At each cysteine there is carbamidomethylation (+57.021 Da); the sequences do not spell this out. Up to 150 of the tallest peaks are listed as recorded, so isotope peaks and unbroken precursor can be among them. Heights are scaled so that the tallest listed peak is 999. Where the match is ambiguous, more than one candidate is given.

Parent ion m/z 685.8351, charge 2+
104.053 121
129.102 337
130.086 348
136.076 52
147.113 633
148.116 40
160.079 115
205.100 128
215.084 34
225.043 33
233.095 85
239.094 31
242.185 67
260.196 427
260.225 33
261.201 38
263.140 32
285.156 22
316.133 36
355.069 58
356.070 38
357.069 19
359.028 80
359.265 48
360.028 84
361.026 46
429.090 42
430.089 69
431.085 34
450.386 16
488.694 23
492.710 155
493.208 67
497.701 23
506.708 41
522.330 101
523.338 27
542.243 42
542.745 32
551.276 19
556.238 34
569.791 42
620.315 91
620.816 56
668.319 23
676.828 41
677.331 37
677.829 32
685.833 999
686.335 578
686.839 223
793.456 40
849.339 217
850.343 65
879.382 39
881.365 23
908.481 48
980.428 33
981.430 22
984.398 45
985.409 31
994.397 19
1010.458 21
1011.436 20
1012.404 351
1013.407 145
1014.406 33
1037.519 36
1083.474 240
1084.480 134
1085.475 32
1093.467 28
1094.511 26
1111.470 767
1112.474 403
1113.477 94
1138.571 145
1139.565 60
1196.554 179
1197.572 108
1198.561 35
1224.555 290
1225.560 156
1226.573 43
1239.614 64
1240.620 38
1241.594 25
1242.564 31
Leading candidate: MTTEDRDYVIK
Est. probability: 99%
Modified residues: none
Chemical formula: C58H95N15O21S
Calculated monoisotopic mass: 1369.6548 Da
Bond coverage: 9 of 10
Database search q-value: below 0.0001
From protein: Glycerol-3-phosphate dehydrogenase (BATR1942_02250, A0ABM5LUL1)
Species: Bacillus atrophaeus
Residues the ladder does not order: R6-D7
Identified fragments: 104.053 immonium M, 129.102 y(1)-H2O, 130.086 y(1)-NH3, 136.076 immonium Y, 147.113 y(1), 148.116 y(1) M+1, 205.100 a(2), 215.084 b(2)-H2O, 233.095 b(2), 242.185 y(2)-H2O, 260.196 y(2), 261.201 y(2) M+1, 263.140 int(YV), 316.133 b(3)-H2O, 359.265 y(3), 497.701 b(8)-H2O^2+, 506.708 b(8)^2+, 522.330 y(4), 523.338 y(4) M+1, 556.238 b(9)^2+, 569.791 y(9)^2+, 620.315 y(10)^2+, 620.816 y(10)^2+ M+1, 676.828 prec-H2O^2+, 677.331 prec-H2O^2+ M+1, 677.829 prec-H2O^2+ M+2, 685.833 prec^2+, 686.335 prec^2+ M+1, 686.839 prec^2+ M+2, 793.456 y(6), 849.339 b(7), 850.343 b(7) M+1, 908.481 y(7), 994.397 b(8)-H2O, 1012.404 b(8), 1013.407 b(8) M+1, 1014.406 b(8) M+2, 1037.519 y(8), 1083.474 a(9), 1084.480 a(9) M+1, 1085.475 a(9) M+2, 1093.467 b(9)-H2O, 1111.470 b(9), 1112.474 b(9) M+1, 1113.477 b(9) M+2, 1138.571 y(9), 1139.565 y(9) M+1, 1196.554 a(10), 1224.555 b(10), 1225.560 b(10) M+1, 1226.573 b(10) M+2, 1239.614 y(10), 1240.620 y(10) M+1

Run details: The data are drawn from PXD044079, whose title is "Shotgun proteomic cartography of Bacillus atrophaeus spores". The sample was sourced from Bacillus atrophaeus ATCC 9372. The sample: strain: ATCC 9372; material: spores; extract: SDS-PAGE single band, trypsin digest. The proteins were cleaved with trypsin. For these measurements the instrument was Q Exactive HF.